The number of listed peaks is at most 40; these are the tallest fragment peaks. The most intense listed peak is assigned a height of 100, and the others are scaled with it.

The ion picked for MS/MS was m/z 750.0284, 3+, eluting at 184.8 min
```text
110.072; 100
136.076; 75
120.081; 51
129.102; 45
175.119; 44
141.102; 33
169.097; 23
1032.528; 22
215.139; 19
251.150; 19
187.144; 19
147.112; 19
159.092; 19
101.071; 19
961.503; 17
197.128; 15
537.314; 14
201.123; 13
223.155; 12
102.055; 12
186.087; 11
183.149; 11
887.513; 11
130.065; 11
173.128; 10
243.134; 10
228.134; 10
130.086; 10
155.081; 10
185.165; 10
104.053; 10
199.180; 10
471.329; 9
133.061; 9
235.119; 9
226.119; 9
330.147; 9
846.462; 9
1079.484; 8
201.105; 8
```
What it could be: {"APHLEVDGEMHADAALSESIR": "very likely, 90%"}
PTMs: none
Monoisotopic mass: 2247.0590 Da
Error: +1.9 ppm
Intensity explained: 35%
Backbone bonds with an ion: 6 of 20
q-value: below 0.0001
Protein: Phosphate acetyl/butyryl transferase (L490_3445, A0ABR4RIZ7)
Species: Bordetella bronchiseptica
Stretches of unproven order: A1-P2, H3-M10, A14-I20
Peak labels:
175.119 y1 +R
846.462 y8
961.503 y9 +D
1032.528 y10 +A
169.097 b2 +AP
1079.484 b10
141.102 a2
102.055 E immonium
104.053 M immonium
110.072 H immonium

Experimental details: organism=Bordetella bronchiseptica. Peptides were produced with trypsin as the protease. The instrument used was Q Exactive.